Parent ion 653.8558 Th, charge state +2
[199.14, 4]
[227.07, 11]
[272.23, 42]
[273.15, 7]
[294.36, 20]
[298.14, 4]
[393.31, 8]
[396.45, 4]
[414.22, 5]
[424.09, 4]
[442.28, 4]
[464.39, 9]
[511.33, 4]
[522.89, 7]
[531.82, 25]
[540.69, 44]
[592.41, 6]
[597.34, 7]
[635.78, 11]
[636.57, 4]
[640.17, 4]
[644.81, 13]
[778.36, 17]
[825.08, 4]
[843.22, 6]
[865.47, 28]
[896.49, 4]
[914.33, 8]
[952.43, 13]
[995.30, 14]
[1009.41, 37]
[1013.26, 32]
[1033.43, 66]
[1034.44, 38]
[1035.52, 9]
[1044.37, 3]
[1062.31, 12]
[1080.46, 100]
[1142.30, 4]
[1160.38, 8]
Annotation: 294.36 is y2, 393.31 is y3, 464.39 is y4, 592.41 is y6, 778.36 is y8, 865.47 is y9, 952.43 is y10, 1009.41 is y11, 1080.46 is y12, 540.69 is y12(2+), 597.34 is y13(2+), 227.07 is b2, 298.14 is b3, 442.28 is b5, 843.22 is b10, 914.33 is b11, 1013.26 is b12, 1160.38 is b13, 531.82 is y12-H2O(2+), 511.33 is b6-H2O, 640.17 is b7-H2O, 896.49 is b11-H2O, 995.30 is b12-H2O, 199.14 is a2, 414.22 is a5, 644.81 is precursor-H2O(2+)
Candidate: LIAGSSEGGAAVFK 0.99
Modifications: none
Taxon: Oryza sativa
Neutral mass: 1305.697 Da

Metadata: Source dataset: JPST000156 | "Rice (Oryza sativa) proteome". Sample species: Oryza sativa. Experimental condition: material: undifferentiated cultured cells; extract: tryptic digest; fraction: IEF fraction 4. Digest: trypsin. The data come from LTQ Orbitrap. MS2 resolution: low (0.5 m/z tolerance).